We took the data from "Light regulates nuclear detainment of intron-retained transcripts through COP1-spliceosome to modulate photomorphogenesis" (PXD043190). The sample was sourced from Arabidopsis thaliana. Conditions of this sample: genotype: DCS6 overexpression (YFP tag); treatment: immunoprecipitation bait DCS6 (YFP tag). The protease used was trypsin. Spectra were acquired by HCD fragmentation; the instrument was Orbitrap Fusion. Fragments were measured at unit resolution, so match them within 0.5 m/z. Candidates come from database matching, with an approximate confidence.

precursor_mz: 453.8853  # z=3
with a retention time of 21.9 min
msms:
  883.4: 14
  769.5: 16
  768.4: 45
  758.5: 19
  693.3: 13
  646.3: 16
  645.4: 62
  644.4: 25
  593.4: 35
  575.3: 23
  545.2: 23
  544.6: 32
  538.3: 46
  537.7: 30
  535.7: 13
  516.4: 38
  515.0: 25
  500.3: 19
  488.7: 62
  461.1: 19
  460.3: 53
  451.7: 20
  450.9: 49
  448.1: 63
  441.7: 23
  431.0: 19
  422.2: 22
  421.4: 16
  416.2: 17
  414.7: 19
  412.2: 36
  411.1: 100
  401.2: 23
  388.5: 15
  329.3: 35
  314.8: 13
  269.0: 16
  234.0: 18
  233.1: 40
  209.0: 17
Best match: ERVDREDMGPR
Conf.: 99%
Mods: none; Chemical formula: C53H90N20O20S; Theoretical neutral mass: 1358.6361 Da; Cleavages seen: 9 of 10; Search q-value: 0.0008; Precursor neutral mass: 1358.634 Da; Stretches of unproven order: R5-E6
Identified fragments: y3 at 329.3, y4 at 460.3, y5 at 575.3, y7++ at 431.0, y8++ at 488.7, y9++ at 537.7, y10+++ at 411.1, b4 at 500.3, b7++ at 450.9, b8++ at 516.4, b9++ at 544.6, b10++ at 593.4, b7-H2O++ at 441.7, p-H2O+++ at 448.1, y4 M+1 at 461.1